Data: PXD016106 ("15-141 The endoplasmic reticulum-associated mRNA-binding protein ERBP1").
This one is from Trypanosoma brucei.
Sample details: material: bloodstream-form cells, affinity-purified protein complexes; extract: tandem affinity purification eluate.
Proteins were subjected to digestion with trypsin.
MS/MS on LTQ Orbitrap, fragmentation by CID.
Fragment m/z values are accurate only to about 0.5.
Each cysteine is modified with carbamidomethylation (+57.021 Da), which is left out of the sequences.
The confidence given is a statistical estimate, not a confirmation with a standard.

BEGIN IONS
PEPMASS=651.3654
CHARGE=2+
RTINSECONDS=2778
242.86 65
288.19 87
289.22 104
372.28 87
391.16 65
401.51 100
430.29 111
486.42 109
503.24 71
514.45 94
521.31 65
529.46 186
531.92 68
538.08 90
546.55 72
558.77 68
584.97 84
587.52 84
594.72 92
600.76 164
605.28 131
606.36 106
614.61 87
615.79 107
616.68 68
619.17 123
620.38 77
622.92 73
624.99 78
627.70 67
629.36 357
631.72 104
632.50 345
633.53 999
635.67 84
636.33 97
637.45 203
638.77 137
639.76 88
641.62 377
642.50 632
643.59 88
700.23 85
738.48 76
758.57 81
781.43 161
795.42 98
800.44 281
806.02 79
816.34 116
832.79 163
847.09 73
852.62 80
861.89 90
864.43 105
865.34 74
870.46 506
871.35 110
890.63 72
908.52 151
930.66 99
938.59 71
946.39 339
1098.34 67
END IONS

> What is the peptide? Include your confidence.
NAGIFVTLNPAGK (prob. 99%)

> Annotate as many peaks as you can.
m/z 372.28: y(4)
m/z 700.23: y(7)
m/z 946.39: y(9)
m/z 558.77: y(11) 2+
m/z 242.86: b(3)
m/z 503.24: b(5)
m/z 816.34: b(8)
m/z 781.43: y(8)-H2O
m/z 391.16: y(8)-H2O 2+
m/z 521.31: y(10)-H2O 2+
m/z 642.50: prec-H2O 2+

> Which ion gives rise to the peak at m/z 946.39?
m/z 946.39 represents y(9), namely the last 9 residues (FVTLNPAGK), charge 1+.

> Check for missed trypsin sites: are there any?
Zero missed sites.